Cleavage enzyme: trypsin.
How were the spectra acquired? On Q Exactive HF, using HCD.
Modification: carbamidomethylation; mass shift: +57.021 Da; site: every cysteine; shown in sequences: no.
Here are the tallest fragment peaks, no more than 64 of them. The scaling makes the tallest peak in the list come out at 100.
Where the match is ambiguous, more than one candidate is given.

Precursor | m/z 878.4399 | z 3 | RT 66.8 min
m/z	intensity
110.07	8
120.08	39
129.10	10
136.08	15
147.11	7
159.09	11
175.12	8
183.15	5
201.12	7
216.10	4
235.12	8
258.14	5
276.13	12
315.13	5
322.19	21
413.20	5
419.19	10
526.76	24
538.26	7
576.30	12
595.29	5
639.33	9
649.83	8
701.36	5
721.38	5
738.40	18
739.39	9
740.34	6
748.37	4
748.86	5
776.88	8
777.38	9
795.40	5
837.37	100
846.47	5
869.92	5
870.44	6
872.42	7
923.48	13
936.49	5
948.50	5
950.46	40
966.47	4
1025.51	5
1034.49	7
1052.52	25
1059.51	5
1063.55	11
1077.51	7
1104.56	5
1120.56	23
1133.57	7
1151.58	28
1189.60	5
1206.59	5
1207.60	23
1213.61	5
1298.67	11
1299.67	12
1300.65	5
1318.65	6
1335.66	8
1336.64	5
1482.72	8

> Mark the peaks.
y1 +R (175.12); y2 +F (322.19); y4 +TD (538.26); y7 +PSD (837.37); y7++ (419.19); y8 +I (950.46); y9 +I (1063.55); y10 +G (1120.56); y11 +S (1207.60); y12 +Q (1335.66); y13 +F (1482.72); b2 +HP (235.12); b6 (639.33); b7 +V (738.40); b8 +G (795.40); b9 +Q (923.48); b10 +E (1052.52); b10++ (526.76); b11 +V (1151.58); b11++ (576.30); b12 +F (1298.67); b12++ (649.83); y11-H2O (1189.60); y11-H2O++ (595.29); y12-NH3 (1318.65); b10-H2O (1034.49); b11-H2O (1133.57); b14-H2O++ (748.37); b14-NH3++ (748.86); b15-H2O++ (776.88); b15-NH3++ (777.38); precursor-H2O+++ (872.42); int QS (216.10); int ASV (258.14); int FQ (276.13); int GQE (315.13); int IPSD (413.20); imm. H (110.07); imm. F (120.08); b12 isotope (1299.67)

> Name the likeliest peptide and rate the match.
HPFASVVGQEVFQSGIIPSDTDFR
Match probability: 99%
Alternatives: nothing close

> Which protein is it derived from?
Endoplasmic reticulum metallopeptidase 1 (LOC118284596, A0A8D3BNH9), residues 289 to 312; number of other genes with the same peptide: 2.

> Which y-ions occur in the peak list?
y1, y2, y4, y7, y8, y9, y10, y11, y12 and y13.